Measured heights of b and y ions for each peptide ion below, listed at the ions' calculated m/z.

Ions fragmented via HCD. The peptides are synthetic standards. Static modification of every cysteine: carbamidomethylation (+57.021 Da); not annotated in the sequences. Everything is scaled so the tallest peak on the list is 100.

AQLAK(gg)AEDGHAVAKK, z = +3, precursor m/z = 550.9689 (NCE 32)
147.1128 16 y1
200.1030 100 b2
275.2078 10 y2
313.1870 19 b3
327.2083 4 y6²⁺
346.2449 14 y3
355.7190 12 y7²⁺
384.2242 3 b4
413.2325 5 y8²⁺
413.7245 2 b7²⁺
445.3133 9 y4
477.7538 3 y9²⁺
513.2723 22 y10²⁺
516.3504 12 y5
603.7968 2 b11²⁺
634.3413 50 y11²⁺
669.8599 71 y12²⁺
710.4308 12 y7
726.4019 94 y13²⁺
825.4577 10 y8
826.4418 6 b7
954.5003 16 y9
1025.5375 37 y10
1267.6753 2 y11

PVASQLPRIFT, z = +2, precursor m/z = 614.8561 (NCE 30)
120.0655 4 y1
197.1284 50 b2
267.1339 2 y2
268.1656 25 b3
355.1976 6 b4
425.2507 7 b8²⁺
481.7927 11 b9²⁺
483.2562 7 b5
536.3191 3 y4
555.3269 9 b10²⁺
596.3402 7 b6
633.3719 44 y5
746.4559 20 y6
849.4941 1 b8
874.5145 14 y7
961.5466 36 y8
1032.5836 100 y9
1109.6466 2 b10
1131.6521 16 y10

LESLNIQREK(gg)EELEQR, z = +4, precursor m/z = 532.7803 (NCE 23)
243.1339 28 b2
303.1775 3 y2
330.1660 2 b3
432.2201 5 y3
485.5914 1 b11³⁺
523.2673 2 y7²⁺
524.6094 2 y11³⁺
528.6057 2 b12³⁺
542.2933 2 b9²⁺
545.3042 6 y4
557.2930 3 b5
562.6237 7 y12³⁺
566.3004 2 b13³⁺
600.3184 6 y13³⁺
629.3290 100 y14³⁺
665.8391 4 y9²⁺
672.3433 27 y15³⁺
674.3468 3 y5
727.8835 2 b11²⁺
729.8684 10 y10²⁺
786.4105 5 y11²⁺
792.4048 2 b12²⁺
803.3893 2 y6
843.4319 11 y12²⁺

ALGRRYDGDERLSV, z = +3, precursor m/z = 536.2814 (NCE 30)
118.0863 3 y1
185.1284 5 b2
205.1183 7 y2
277.6797 5 b5²⁺
359.2114 1 b6²⁺
416.7249 100 b7²⁺
445.2356 1 b8²⁺
474.3035 2 y4
502.7491 49 b9²⁺
567.2703 5 b10²⁺
603.3461 26 y5
605.2966 1 y10²⁺
645.3209 1 b11²⁺
718.3730 1 y6
775.3945 28 y7
890.4214 2 y8

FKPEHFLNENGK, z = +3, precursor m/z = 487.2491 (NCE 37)
147.1128 22 y1
204.1343 45 y2
224.1135 2 y4²⁺
276.1707 13 b2
318.1772 38 y3
320.1661 6 b5²⁺
337.6770 95 y6²⁺
411.2112 65 y7²⁺
447.2198 82 y4
479.7407 59 y8²⁺
544.2620 24 y9²⁺
561.2627 100 y5
592.7884 22 y10²⁺
639.3250 14 b5
656.8359 3 y11²⁺
657.3173 16 b11²⁺
674.3468 60 y6
786.3933 3 b6
821.4152 55 y7
958.4741 21 y8
1087.5167 5 y9

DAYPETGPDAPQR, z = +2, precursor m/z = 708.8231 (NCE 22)
187.0713 2 b2
350.1347 8 b3
400.2303 4 y3
471.2674 2 y4
534.2595 100 y10²⁺
615.7911 19 y11²⁺
677.2777 2 b6
683.3471 4 y6
734.2991 2 b7
740.3686 7 y7
841.4163 5 y8
970.4589 2 y9
1017.4160 2 b10
1067.5116 28 y10

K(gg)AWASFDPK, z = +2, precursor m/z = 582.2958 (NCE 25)
147.1128 3 y1
244.1656 100 y2
314.1823 20 b2
359.1925 3 y3
500.2616 19 b3
506.2609 2 y4
571.2987 12 b4
593.2930 11 y5
658.3307 5 b5
664.3301 18 y6
805.3992 3 b6
850.4094 42 y7
920.4261 65 b7
921.4465 32 y8
1017.4789 1 b8

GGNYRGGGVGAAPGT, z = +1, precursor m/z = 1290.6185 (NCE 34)
115.0502 2 b2
229.0931 30 b3
274.1397 64 y3
345.1768 17 y4
392.1565 23 b4
548.2576 100 b5
572.3038 6 y7
605.2791 19 b6
662.3005 11 b7
719.3220 13 b8
818.3904 13 b9
875.4119 15 b10
899.4694 17 y11
946.4490 26 b11
1017.4861 40 b12
1062.5327 23 y12
1114.5388 6 b13
1171.5603 26 b14
1176.5756 9 y13

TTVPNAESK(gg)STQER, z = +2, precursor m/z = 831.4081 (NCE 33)
175.1190 3 y1
203.1026 13 b2
304.1616 2 y2
432.2201 3 y3
475.2385 2 y7²⁺
533.2678 4 y4
575.2784 2 y9²⁺
620.2998 18 y5
632.2998 3 y10²⁺
680.8262 100 y11²⁺
730.3604 10 y12²⁺
862.4377 8 y6
949.4697 31 y7
1078.5123 24 y8
1149.5494 27 y9
1263.5924 16 y10
1360.6451 78 y11
1459.7135 3 y12